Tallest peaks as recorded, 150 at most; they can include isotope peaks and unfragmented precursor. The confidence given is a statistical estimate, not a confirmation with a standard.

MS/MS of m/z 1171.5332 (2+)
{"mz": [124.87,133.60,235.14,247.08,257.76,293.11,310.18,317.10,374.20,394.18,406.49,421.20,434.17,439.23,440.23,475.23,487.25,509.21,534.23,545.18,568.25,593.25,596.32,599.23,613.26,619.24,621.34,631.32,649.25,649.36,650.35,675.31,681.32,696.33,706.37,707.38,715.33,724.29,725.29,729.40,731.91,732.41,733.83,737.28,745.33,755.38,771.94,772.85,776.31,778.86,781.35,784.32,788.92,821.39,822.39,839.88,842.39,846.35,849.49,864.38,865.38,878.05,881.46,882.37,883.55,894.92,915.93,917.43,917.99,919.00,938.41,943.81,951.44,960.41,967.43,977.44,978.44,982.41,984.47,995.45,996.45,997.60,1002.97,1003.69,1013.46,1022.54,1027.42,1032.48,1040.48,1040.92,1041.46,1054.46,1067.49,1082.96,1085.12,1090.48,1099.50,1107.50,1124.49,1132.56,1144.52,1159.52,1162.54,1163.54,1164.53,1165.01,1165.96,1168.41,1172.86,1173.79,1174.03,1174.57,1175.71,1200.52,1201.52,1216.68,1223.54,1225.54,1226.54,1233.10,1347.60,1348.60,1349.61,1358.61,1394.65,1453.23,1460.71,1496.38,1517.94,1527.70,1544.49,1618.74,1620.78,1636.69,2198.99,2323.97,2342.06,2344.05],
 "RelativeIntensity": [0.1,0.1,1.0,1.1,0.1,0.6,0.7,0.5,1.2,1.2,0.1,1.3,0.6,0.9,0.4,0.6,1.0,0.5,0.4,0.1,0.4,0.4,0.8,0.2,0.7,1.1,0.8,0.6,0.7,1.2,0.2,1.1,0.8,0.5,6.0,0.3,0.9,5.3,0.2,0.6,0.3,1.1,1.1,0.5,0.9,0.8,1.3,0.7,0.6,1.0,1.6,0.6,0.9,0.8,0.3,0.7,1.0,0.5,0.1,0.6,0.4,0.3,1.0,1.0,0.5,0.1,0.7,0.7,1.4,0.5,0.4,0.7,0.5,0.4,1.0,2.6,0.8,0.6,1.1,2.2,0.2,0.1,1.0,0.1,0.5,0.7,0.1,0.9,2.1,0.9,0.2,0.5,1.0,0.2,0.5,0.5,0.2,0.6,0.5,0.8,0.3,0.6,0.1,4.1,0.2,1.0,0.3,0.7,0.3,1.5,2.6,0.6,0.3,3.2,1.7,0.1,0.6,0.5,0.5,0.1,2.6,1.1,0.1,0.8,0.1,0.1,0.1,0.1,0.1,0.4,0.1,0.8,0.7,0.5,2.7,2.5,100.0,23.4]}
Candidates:
1. YVMDSQGTIFTDYDGPIEYK | 0.90
Formula: C106H152N22O36S | Calculated mass: 2341.0460 Da | Precursor error: +2.5 ppm | Backbone bonds with an ion: 13 of 19 | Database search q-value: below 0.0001 | Taxon: Flavobacterium johnsoniae | Order not fixed by the main ion series: Y1-V2, S5-Q6, G7-T8, Y13-D14, P16-I17, Y19-K20
Matched peaks: 310.18 y2 | 439.23 y3 | 649.36 y5 | 706.37 y6 | 984.47 y8 | 1099.50 y9 | 1200.52 y10 | 1347.60 y11 | 1460.71 y12 | 1618.74 y14 | 917.43 y16 2+ | 1040.48 y18 2+ | 394.18 b3 | 509.21 b4 | 724.29 b6 | 882.37 b8 | 995.45 b9 | 1358.61 b12 | 1636.69 b14 | 421.20 y3-H2O | 967.43 y8-NH3 | 772.85 y13-NH3 2+ | 977.44 b9-H2O | 1124.49 b10-H2O | 1225.54 b11-H2O | 1226.54 b11-NH3 | 235.14 a2 | 1162.54 p-H2O 2+ | 2342.06 p | 440.23 y3 13C | 707.38 y6 13C | 725.29 b6 13C | 978.44 b9-H2O 13C | 996.45 b9 13C | 1201.52 y10 13C | 1348.60 y11 13C | 1349.61 y11 13C2

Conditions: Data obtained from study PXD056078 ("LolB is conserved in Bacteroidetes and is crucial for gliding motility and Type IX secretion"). The biological source of the sample is Flavobacterium johnsoniae. The peptides result from digestion with trypsin. Instrument of acquisition: timsTOF Pro.